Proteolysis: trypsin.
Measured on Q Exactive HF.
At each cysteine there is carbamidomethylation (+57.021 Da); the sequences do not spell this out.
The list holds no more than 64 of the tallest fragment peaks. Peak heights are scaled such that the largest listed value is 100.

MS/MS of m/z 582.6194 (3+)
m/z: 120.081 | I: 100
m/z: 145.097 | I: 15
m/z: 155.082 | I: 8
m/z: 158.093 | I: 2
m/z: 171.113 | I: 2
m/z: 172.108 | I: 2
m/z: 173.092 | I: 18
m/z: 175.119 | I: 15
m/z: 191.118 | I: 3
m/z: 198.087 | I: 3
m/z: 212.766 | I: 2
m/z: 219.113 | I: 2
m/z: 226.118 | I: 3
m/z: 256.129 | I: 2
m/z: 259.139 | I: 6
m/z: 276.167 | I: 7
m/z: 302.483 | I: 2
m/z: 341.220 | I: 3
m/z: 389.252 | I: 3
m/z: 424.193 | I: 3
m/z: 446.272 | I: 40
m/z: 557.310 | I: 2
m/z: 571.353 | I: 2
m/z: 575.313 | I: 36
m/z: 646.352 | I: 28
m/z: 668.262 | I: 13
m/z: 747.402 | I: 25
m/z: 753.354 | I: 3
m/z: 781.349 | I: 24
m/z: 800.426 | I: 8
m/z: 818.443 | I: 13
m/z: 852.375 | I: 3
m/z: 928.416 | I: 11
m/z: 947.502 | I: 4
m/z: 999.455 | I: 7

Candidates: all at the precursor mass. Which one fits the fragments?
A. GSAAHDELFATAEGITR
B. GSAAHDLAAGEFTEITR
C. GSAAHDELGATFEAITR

Answer: A, GSAAHDELFATAEGITR.

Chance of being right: 99%
Peak labels:
y1	175.119
y2	276.167
y3	389.252
y4	446.272
y5	575.313
y6	646.352
y7	747.402
y8	818.443
b5	424.193
b7	668.262
b8	781.349
b9	928.416
b10	999.455
y1-NH3	158.093
y2-NH3	259.139
y5-H2O	557.310
y8-H2O	800.426
y9-H2O	947.502
b3-H2O	198.087
a8	753.354
internal AT-CO	145.097
internal AT-H2O	155.082
internal GI	171.113
internal AT	173.092
internal FA-CO	191.118
internal FA	219.113
imm. F	120.081